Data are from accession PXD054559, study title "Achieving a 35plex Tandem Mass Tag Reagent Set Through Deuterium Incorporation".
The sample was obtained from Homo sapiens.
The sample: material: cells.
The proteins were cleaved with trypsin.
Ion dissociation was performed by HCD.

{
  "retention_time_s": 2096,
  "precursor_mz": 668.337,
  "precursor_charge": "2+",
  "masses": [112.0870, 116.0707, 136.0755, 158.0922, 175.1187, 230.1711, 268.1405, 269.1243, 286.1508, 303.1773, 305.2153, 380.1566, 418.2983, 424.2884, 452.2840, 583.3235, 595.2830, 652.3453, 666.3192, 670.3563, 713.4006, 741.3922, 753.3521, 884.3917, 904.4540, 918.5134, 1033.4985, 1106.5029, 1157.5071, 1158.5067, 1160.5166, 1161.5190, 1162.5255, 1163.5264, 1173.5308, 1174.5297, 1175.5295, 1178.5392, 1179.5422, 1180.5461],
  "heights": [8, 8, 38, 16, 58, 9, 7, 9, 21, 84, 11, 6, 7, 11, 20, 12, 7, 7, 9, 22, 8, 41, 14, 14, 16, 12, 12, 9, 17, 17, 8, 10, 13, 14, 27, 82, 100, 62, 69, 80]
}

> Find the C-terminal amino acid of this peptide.
The residue is arginine (R).

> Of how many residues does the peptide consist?
A total of 8 residues.

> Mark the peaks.
303.1773: y2
175.1187: y1
741.3922: b4
136.0755: Imm-Y
670.3563: b3
286.1508: y2-NH3
452.2840: b1
904.4540: b5
158.0922: y1-NH3
753.3521: y6
884.3917: y7
583.3235: b2
1033.4985: b6
305.2153: tag ion
424.2884: a1
666.3192: y5
713.4006: a4
112.0870: Imm-R-NH3
595.2830: y4
652.3453: b3-H2O

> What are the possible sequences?
* (+304.21)-FMSAYEQR 0.99

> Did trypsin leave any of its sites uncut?
No site was missed.

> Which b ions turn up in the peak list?
b1, b2, b3, b4, b5 and b6.

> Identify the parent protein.
Splicing factor 3A subunit 2 (SF3A2, Q15428), residues 151 to 158.